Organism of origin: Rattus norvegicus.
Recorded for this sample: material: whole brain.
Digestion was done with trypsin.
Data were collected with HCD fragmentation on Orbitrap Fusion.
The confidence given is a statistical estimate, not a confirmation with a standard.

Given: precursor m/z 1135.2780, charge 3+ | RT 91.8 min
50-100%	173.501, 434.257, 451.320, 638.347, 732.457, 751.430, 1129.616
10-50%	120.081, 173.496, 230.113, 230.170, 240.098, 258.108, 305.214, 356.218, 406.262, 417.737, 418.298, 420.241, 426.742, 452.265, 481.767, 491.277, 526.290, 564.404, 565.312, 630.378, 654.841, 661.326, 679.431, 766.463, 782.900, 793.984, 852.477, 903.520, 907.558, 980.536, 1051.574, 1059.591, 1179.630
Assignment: [TMTpro]-DAFITQAQEQQIELLEIPEHSDIK[TMTpro], confident
PTMs: a TMTpro tag on the N-terminus and a TMTpro tag on K24; Explained intensity: 57%; Cleavages seen: 14 of 23; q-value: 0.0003; Protein: CWF19-like protein 1 (Cwf19l1, A6JHE9); Position in protein: 433-456; Protein's organism: Rattus norvegicus; Precursor neutral mass: 3402.812 Da; Residues whose order the peaks leave open: E9-I17, P18-E19
Assignments: 120.081: immonium F; 230.113: int TQ; 240.098: int QE-H2O; 258.108: int QE; 305.214: cleaved tag; 356.218: int IEL; 420.241: b_1; 451.320: y_1; 452.265: y_5++; 491.277: b_2; 564.404: y_2; 565.312: y_7++; 638.347: b_3; 679.431: y_3; 751.430: b_4; 766.463: y_4; 852.477: b_5; 903.520: y_5; 980.536: b_6; 1051.574: b_7; 1129.616: y_7; 1179.630: b_8